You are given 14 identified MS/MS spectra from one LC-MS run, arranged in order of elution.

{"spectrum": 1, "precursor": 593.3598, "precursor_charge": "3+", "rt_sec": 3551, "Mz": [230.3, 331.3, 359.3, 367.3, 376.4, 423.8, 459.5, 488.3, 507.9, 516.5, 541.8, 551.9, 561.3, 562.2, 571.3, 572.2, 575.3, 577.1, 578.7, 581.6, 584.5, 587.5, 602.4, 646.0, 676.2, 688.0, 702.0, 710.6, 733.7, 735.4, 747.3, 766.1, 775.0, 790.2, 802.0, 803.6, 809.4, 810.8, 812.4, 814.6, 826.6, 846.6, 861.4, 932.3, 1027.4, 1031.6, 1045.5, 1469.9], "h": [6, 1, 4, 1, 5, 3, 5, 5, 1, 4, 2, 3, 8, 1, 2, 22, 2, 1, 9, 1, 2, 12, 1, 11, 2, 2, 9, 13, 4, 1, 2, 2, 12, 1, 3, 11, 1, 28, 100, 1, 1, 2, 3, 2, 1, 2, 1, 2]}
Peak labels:
y1+ 376.4
y3++ 423.8
y4++ 459.5
b2+ 488.3
y5++ 516.5
y6++ 551.9
b3+ 575.3
prec-H2O+++ 587.5
y8++ 646.0
b9++ 702.0
y9++ 710.6
y2+ 733.7
b5+ 747.3
b6+ 861.4
b7+ 932.3
b8+ 1045.5
Putative peptide: [TMT6plex]-EESTANALK[TMT6plex]K[TMT6plex], 0.99
Modifications: a TMT 6/10/11-plex tag on the N-terminus, a TMT 6/10/11-plex tag on K9 and a TMT 6/10/11-plex tag on K10; Explained intensity: 26%

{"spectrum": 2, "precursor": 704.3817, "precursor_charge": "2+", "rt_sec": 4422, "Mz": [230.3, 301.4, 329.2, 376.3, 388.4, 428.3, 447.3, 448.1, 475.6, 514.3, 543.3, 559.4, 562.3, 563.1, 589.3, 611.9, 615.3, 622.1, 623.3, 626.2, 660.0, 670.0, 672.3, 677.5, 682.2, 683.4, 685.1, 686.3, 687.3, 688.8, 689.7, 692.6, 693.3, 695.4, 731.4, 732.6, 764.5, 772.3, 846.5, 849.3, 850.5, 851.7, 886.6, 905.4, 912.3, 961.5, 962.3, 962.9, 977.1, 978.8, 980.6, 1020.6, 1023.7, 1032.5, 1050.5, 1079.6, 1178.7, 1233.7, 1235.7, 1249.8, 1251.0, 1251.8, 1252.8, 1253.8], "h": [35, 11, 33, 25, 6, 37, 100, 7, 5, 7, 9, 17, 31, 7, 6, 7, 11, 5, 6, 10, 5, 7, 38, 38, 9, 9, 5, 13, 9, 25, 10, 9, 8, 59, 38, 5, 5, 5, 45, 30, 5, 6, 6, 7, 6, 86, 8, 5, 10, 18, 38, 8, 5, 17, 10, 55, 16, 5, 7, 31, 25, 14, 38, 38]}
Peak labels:
b1+ 329.2
y1+ 376.3
b2+ 428.3
y2+ 447.3
y2+ 13C 448.1
b3+ 559.4
y3+ 562.3
y4+ 677.5
prec-H2O++ 695.4
b5+ 731.4
b5+ 13C 732.6
b6+ 846.5
y6+ 849.3
y6+ 13C 850.5
b7+ 961.5
b7+ 13C 962.3
y7+ 980.6
b8+ 1032.5
y8+ 1079.6
Putative peptide: [TMT6plex]-VVMGDDDAK[TMT6plex], 0.99
Modifications: a TMT 6/10/11-plex tag on the N-terminus and a TMT 6/10/11-plex tag on K9; Explained intensity: 56%

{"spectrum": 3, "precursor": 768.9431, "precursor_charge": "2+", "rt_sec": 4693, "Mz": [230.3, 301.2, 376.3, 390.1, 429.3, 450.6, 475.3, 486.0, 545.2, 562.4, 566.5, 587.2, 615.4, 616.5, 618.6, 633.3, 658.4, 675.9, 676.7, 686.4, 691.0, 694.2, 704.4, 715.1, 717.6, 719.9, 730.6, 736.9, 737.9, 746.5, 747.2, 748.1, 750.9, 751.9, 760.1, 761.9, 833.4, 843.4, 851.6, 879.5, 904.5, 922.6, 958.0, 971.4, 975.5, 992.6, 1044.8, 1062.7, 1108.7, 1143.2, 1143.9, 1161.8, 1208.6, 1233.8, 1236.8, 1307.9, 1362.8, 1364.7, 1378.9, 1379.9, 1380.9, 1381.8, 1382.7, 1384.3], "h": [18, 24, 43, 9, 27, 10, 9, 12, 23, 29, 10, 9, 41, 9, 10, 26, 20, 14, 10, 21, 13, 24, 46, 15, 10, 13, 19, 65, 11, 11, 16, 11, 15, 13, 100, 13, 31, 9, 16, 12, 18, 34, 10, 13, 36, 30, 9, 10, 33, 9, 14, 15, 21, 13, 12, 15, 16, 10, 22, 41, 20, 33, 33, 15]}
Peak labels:
b1+ 301.2
y1+ 376.3
b2+ 429.3
y2+ 475.3
y3+ 562.4
b4+ 615.4
b4+ 13C 616.5
y4+ 633.3
a5+ 658.4
b5+ 686.4
y5+ 704.4
prec-H2O++ 760.1
b6+ 833.4
y6+ 851.6
b7+ 904.5
y7+ 922.6
b8+ 975.5
b9+ 1062.7
y9+ 1108.7
b10+ 1161.8
y10+ 1236.8
Putative peptide: [TMT6plex]-AQGEAFAASVK[TMT6plex], 0.99
Modifications: a TMT 6/10/11-plex tag on the N-terminus and a TMT 6/10/11-plex tag on K11; Explained intensity: 46%

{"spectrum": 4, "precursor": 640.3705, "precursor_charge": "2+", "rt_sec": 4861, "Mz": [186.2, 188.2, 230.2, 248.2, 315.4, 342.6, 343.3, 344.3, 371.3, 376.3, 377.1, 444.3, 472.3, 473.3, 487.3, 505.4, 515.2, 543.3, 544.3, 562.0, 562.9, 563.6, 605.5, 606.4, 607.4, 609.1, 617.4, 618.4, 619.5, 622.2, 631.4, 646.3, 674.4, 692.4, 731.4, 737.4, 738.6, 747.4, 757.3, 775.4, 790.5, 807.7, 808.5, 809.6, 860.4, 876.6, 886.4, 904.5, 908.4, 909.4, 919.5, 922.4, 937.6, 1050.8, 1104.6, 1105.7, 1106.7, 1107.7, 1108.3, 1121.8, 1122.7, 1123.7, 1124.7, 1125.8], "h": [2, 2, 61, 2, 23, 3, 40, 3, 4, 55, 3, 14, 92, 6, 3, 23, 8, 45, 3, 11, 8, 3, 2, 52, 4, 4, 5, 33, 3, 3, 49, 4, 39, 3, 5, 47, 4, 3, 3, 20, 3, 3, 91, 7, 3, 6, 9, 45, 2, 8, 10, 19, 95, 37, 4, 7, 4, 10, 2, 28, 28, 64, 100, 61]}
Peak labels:
a1+ 315.4
b1+ 343.3
y1+ 376.3
a2+ 444.3
b2+ 472.3
b2+ 13C 473.3
y2-H2O+ 487.3
y2+ 505.4
b3+ 543.3
b3+ 13C 544.3
y3+ 606.4
y3+ 13C 607.4
prec-H2O++ 631.4
b4+ 674.4
y4+ 737.4
b5-H2O+ 757.3
b5+ 775.4
y5-H2O+ 790.5
y5+ 808.5
y5+ 13C 809.6
a6+ 876.6
b6-H2O+ 886.4
b6+ 904.5
y6-H2O+ 919.5
y6+ 937.6
Putative peptide: [TMT6plex]-LEAMTEK[TMT6plex], 0.99
Modifications: a TMT 6/10/11-plex tag on the N-terminus and a TMT 6/10/11-plex tag on K7; Explained intensity: 58%

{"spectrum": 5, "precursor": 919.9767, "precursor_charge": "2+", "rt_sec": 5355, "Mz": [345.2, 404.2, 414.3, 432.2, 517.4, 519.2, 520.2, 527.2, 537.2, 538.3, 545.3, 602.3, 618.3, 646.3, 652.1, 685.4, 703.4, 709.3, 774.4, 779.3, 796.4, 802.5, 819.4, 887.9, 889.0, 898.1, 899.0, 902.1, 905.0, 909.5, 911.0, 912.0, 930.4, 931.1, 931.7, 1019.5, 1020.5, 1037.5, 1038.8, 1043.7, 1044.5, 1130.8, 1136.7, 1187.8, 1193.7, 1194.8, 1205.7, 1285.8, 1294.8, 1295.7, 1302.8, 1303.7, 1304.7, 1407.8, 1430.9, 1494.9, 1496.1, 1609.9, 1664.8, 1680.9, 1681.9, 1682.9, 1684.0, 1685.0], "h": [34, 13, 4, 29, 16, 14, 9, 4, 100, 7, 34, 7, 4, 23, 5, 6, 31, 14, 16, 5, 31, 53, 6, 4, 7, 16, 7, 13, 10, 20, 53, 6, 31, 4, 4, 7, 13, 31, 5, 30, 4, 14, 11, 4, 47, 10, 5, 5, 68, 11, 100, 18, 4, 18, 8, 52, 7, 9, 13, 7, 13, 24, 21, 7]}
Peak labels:
b1+ 345.2
a2+ 404.2
b2-H2O+ 414.3
b2+ 432.2
a3+ 517.4
y4-H2O+ or y9++ 519.2
b3-H2O+ 527.2
y4+ 537.2
y4+ 13C 538.3
b3+ 545.3
a4+ 618.3
b4+ 646.3
b5-H2O+ 685.4
b5+ 703.4
y6+ 709.3
y7-NH3+ 779.3
y7+ 796.4
b6+ 802.5
y8+ 909.5
prec-H2O++ 911.0
b7+ 930.4
y9-H2O+ 1019.5
y9-NH3+ 1020.5
y9+ 1037.5
b8+ 1043.7
b9+ 1130.8
y10+ 1136.7
b10+ 1187.8
y11+ 1193.7
y11+ 13C 1194.8
b11-NH3+ 1285.8
y12+ 1294.8
y12+ 13C 1295.7
b11+ 1302.8
b11+ 13C 1303.7
y13+ 1407.8
b12+ 1430.9
y14+ 1494.9
b14+ 1664.8
Putative peptide: [TMT6plex]-DSITGVQLSGDQYAR, 0.99
Modifications: a TMT 6/10/11-plex tag on the N-terminus; Explained intensity: 82%

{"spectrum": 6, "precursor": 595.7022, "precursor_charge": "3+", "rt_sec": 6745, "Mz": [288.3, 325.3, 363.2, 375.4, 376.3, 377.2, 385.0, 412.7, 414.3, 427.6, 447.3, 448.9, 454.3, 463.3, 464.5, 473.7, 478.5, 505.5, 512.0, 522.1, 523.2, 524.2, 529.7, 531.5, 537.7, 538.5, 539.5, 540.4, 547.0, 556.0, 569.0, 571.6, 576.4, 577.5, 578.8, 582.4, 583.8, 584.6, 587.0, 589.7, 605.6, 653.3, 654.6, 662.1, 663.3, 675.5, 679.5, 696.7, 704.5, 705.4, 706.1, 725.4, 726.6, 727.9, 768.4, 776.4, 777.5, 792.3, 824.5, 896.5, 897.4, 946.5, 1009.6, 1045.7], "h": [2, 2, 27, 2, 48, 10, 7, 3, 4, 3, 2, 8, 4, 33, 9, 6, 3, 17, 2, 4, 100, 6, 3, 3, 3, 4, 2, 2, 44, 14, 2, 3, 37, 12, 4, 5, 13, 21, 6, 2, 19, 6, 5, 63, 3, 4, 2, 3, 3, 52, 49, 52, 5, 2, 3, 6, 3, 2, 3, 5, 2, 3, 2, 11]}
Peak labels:
y1+ 376.3
y1+ 13C 377.2
b2+ 414.3
b7++ 448.9
y2+ 463.3
b8++ 505.5
b9-H2O++ 547.0
b9++ 556.0
y3+ 576.4
y3+ 13C 577.5
b4+ 582.4
b10++ 605.6
b11++ 662.1
y4+ 675.5
b12++ 705.4
b6+ 768.4
y5+ 776.4
y5+ 13C 777.5
b7+ 896.5
b7+ 13C 897.4
b8+ 1009.6
Putative peptide: [TMT6plex]-ALPAADQITVISK[TMT6plex], 0.90
Modifications: a TMT 6/10/11-plex tag on the N-terminus and a TMT 6/10/11-plex tag on K13; Explained intensity: 50%

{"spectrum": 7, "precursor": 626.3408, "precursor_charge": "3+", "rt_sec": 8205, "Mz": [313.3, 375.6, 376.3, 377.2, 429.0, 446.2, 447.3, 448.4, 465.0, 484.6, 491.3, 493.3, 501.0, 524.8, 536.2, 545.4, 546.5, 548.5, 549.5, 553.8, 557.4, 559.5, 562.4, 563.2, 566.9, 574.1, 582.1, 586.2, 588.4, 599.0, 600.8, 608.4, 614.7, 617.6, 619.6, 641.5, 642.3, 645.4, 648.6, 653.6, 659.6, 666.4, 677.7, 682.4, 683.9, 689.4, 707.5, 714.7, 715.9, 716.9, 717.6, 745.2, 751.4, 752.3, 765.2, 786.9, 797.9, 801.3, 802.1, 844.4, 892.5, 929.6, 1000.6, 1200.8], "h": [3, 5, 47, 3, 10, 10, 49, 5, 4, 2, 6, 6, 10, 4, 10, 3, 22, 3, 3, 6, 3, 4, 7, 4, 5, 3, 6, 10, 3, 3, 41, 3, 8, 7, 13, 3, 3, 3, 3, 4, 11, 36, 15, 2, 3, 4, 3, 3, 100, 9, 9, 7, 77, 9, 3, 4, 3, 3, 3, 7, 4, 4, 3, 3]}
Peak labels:
y1+ 376.3
y1+ 13C 377.2
y2+ 447.3
y2+ 13C 448.4
b7++ 501.0
b8++ 536.2
y3+ 546.5
b9++ 600.8
y10++ 617.6
y4-H2O+ 659.6
b10++ 666.4
y4+ 677.7
b11++ 715.9
b12++ 751.4
b6+ 929.6
b7+ 1000.6
b9+ 1200.8
Putative peptide: [TMT6plex]-MPWEGVAAEMVAK[TMT6plex], 0.99
Modifications: a TMT 6/10/11-plex tag on the N-terminus and a TMT 6/10/11-plex tag on K13; Explained intensity: 66%

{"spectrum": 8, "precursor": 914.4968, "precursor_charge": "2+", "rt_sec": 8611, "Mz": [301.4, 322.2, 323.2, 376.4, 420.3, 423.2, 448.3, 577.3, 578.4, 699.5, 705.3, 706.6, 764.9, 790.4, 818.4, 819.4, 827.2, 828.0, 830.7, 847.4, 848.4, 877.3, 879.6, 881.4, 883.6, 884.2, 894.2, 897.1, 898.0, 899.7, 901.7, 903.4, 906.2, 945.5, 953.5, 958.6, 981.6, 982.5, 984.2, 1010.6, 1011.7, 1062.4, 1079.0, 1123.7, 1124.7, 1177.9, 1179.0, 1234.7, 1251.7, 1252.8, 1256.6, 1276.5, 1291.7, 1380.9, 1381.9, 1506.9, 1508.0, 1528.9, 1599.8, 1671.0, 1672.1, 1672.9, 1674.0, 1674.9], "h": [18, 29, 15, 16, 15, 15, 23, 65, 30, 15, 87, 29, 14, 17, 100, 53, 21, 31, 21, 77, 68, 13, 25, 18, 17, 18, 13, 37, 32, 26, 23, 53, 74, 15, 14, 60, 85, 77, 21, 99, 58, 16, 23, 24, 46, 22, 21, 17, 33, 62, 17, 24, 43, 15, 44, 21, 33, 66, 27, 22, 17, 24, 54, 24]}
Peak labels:
y2+ 322.2
a2+ 420.3
b2+ 448.3
b3+ 577.3
b3+ 13C 578.4
b4+ 705.3
a5+ 790.4
b5+ 818.4
b5+ 13C 819.4
y7+ 847.4
a6+ 953.5
b6+ 981.6
y8+ 1010.6
y8+ 13C 1011.7
y9+ 1123.7
y10+ 1251.7
b11+ 1506.9
Putative peptide: [TMT6plex]-AFEQIYPVLSEFR, 0.99
Modifications: a TMT 6/10/11-plex tag on the N-terminus; Explained intensity: 37%

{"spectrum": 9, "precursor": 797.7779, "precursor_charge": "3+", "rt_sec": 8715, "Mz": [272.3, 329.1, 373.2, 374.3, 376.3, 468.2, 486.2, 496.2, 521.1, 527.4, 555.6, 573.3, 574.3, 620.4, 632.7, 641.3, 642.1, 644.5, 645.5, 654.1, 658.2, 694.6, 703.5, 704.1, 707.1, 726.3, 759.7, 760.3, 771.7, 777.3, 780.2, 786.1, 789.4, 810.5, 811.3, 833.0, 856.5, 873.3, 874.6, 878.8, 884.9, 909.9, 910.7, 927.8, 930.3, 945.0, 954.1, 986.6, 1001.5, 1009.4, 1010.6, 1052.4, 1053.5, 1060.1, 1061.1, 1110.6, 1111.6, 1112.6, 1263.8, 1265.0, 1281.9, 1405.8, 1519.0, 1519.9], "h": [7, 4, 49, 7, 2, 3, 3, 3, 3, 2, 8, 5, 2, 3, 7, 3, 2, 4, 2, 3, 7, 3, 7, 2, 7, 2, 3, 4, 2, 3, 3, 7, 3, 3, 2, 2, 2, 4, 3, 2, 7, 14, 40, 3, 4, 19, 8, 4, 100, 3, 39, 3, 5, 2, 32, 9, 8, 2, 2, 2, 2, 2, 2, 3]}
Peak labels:
y2+ 272.3
y3+ 373.2
y3+ 13C 374.3
y5+ 573.3
y5+ 13C 574.3
y6+ 644.5
y6+ 13C 645.5
b11++ 703.5
b13++ 810.5
y8-NH3+ 856.5
b14++ 874.6
b15++ 909.9
y9+ 986.6
b17-H2O++ 1001.5
b18++ 1061.1
b8+ 1110.6
y12-H2O+ 1263.8
y12-H2O+ 13C 1265.0
y12+ 1281.9
b11+ 1405.8
b12+ 1519.0
b12+ 13C 1519.9
Putative peptide: [TMT6plex]-FMLTDTATPVVITQASLTPR, 0.90
Modifications: a TMT 6/10/11-plex tag on the N-terminus; Explained intensity: 52%

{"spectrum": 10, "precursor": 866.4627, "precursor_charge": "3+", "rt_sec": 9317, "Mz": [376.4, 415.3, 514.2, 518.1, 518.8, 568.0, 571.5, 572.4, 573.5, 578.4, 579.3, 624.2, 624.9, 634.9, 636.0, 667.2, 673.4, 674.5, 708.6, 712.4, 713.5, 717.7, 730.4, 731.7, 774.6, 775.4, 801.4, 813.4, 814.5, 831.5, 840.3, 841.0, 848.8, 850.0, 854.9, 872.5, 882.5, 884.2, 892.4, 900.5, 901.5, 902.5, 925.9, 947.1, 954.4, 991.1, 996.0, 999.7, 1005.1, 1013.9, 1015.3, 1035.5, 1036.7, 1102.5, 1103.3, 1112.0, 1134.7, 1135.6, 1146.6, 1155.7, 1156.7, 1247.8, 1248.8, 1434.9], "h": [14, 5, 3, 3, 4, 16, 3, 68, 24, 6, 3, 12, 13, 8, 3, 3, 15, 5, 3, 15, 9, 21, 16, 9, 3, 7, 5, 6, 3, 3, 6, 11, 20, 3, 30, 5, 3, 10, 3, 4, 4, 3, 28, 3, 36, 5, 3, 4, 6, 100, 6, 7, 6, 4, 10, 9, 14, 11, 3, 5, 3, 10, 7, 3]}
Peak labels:
y1+ 376.4
b8++ 568.0
y3+ 572.4
y3+ 13C 573.5
b9++ 624.2
y4+ 673.4
y4+ 13C 674.5
y5-H2O+ 712.4
b10++ 717.7
y5+ 730.4
b5+ 801.4
y6-H2O+ 813.4
b6+ 872.5
b13++ 884.2
y7-H2O+ 900.5
b15-H2O++ 954.4
b16++ 1013.9
b7+ 1035.5
b18++ 1112.0
b8+ 1134.7
b8+ 13C 1135.6
y9-H2O+ 1146.6
b9+ 1247.8
b9+ 13C 1248.8
Putative peptide: [TMT6plex]-NQESIAYVLWDMSTGTPVK[TMT6plex], 0.99
Modifications: a TMT 6/10/11-plex tag on the N-terminus and a TMT 6/10/11-plex tag on K19; Explained intensity: 62%

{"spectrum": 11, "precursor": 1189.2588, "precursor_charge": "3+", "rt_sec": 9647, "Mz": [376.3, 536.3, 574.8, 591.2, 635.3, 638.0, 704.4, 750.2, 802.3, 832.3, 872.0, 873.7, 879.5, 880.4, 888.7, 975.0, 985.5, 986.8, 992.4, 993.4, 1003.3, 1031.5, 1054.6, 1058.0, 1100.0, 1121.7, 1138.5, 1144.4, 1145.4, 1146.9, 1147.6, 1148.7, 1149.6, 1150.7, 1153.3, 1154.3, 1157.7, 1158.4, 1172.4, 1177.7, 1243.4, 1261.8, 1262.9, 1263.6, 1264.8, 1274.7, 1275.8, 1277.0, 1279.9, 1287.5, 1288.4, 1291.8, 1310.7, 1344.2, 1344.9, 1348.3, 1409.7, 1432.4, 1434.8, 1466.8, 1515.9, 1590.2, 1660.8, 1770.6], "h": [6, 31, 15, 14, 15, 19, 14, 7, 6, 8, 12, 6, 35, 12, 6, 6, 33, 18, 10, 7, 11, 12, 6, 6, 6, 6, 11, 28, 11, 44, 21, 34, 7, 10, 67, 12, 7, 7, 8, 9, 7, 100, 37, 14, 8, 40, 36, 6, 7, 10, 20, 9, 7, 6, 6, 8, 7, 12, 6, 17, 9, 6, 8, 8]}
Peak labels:
y1+ 376.3
y2+ 536.3
b8++ 574.8
b3+ 591.2
y3+ 635.3
y9++ 638.0
b4+ 704.4
y4+ 750.2
y12++ 832.3
y5+ 879.5
y5+ 13C 880.4
b7+ 985.5
y6+ 992.4
y6+ 13C 993.4
y18-NH3++ or y18-H2O++ 1144.4
b18++ 1146.9
b8+ 1148.7
b8+ 13C 1149.6
y18++ 1153.3
y8+ 1177.7
b9+ 1261.8
b9+ 13C 1262.9
y9+ 1274.7
y9+ 13C 1275.8
b21++ 1287.5
b22++ 1344.2
y10+ 1434.8
b25++ 1515.9
Putative peptide: [TMT6plex]-VFDLPAIYIPTEAENDNC[Carbamidomethyl]PNAIEDVC[Carbamidomethyl]K[TMT6plex], 0.99
Modifications: a TMT 6/10/11-plex tag on the N-terminus, carbamidomethylation on C18, carbamidomethylation on C26 and a TMT 6/10/11-plex tag on K27; Explained intensity: 66%

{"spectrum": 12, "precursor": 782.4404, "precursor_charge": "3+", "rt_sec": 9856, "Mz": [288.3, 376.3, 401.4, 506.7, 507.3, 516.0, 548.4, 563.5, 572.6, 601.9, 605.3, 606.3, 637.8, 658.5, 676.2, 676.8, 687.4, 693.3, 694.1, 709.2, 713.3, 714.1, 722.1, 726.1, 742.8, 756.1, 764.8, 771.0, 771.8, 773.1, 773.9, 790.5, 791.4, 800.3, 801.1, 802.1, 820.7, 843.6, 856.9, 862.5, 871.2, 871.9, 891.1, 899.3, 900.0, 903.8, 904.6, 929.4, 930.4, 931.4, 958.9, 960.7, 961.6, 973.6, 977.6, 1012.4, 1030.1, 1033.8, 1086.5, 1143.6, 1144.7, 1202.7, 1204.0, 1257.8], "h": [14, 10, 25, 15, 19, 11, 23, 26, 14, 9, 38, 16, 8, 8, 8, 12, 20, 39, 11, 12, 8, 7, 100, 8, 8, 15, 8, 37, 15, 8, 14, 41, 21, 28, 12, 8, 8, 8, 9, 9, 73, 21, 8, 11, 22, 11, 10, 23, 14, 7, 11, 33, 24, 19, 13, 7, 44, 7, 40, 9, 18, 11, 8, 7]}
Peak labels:
y2+ 288.3
y3+ 401.4
y4+ 548.4
y11++ 601.9
y5+ 605.3
y5+ 13C 606.3
b4+ 687.4
b10++ 693.3
y13++ 709.2
b11++ 722.1
y7+ 790.5
y7+ 13C 791.4
b5+ 800.3
b5+ 13C 801.1
b14++ 871.2
b15++ 900.0
y8+ 903.8
b6+ 929.4
b6+ 13C 930.4
y9+ 960.7
y9+ 13C 961.6
b7-H2O+ 1012.4
b17++ 1030.1
b18++ 1086.5
b8+ 1143.6
y11+ 1202.7
b9+ 1257.8
Putative peptide: [TMT6plex]-TNEILETLNQGINAGFLLR, 0.99
Modifications: a TMT 6/10/11-plex tag on the N-terminus; Explained intensity: 62%

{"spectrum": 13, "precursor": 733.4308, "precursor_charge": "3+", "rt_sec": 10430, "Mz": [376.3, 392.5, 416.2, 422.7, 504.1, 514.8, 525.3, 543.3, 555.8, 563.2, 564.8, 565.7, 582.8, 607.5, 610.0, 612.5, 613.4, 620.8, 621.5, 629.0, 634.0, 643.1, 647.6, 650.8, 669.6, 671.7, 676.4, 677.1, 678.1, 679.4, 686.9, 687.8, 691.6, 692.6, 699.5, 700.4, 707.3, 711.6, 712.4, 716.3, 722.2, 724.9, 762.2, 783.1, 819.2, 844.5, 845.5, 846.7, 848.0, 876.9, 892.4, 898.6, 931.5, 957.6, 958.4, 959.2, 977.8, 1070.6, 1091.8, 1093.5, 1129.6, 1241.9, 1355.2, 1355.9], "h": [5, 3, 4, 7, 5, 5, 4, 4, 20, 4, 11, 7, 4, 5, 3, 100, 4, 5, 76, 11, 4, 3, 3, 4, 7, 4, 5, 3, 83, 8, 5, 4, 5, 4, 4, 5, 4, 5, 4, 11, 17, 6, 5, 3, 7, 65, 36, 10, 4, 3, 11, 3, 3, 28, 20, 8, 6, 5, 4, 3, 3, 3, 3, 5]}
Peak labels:
y4+ 416.2
b9-H2O++ 555.8
y5+ 563.2
b9++ 564.8
b10-H2O++ 612.5
b10++ 621.5
y6+ 676.4
b11++ 678.1
y8+ 844.5
y8+ 13C 845.5
b15++ 892.4
y9+ 957.6
y9+ 13C 958.4
y10+ 1070.6
b10+ 1241.9
Putative peptide: [TMT6plex]-GVGLQVDETILPALFGIAR, 0.90
Modifications: a TMT 6/10/11-plex tag on the N-terminus; Explained intensity: 65%

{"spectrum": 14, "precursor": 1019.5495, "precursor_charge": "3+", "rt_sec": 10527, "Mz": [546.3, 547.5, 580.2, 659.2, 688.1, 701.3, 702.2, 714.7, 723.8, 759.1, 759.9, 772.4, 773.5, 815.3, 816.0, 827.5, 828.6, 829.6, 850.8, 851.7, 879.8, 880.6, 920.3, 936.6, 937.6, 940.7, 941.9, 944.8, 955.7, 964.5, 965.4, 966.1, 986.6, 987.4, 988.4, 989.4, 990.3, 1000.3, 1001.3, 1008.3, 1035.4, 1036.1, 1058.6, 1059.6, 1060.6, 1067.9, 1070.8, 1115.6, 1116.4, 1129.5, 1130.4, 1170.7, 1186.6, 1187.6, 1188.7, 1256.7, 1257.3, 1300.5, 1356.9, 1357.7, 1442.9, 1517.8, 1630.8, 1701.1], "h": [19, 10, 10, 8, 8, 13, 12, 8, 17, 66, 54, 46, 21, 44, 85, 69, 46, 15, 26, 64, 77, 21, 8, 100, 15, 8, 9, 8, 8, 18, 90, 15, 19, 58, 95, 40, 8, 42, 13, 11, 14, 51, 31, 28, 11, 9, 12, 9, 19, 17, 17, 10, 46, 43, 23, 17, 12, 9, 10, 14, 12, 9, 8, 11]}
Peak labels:
y4+ 546.3
y5+ 659.2
b12++ 688.1
y14++ 714.7
b14++ 759.1
b6+ 772.4
b6+ 13C 773.5
b15++ 815.3
y7+ 827.5
y7+ 13C 828.6
b17++ 879.8
b8+ 940.7
b19-H2O++ 955.7
b19++ 964.5
y8+ 987.4
b20++ 1000.3
b21++ 1035.4
y9+ 1058.6
b22++ 1115.6
y10+ 1129.5
y11+ 1186.6
y13+ or b12-H2O+ 1356.9
b16+ 1701.1
Putative peptide: [TMT6plex]-SVTLAAPAAFTDAALAGLGAAC[Carbamidomethyl]PALEEIR, 0.90
Modifications: a TMT 6/10/11-plex tag on the N-terminus and carbamidomethylation on C22; Explained intensity: 39%

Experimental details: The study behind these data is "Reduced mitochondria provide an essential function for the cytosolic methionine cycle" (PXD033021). The sample comes from Paratrimastix pyriformis. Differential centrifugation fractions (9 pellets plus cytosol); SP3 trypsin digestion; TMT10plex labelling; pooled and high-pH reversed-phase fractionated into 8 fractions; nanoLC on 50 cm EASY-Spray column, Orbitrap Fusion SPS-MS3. The sample: material: cells; tmt channels: differential centrifugation subcellular fractions (LOPIT). Peptides were produced with trypsin as the protease. Spectra were recorded on Orbitrap Fusion using CID fragmentation. The fragment scans are low resolution (about ±0.5 m/z).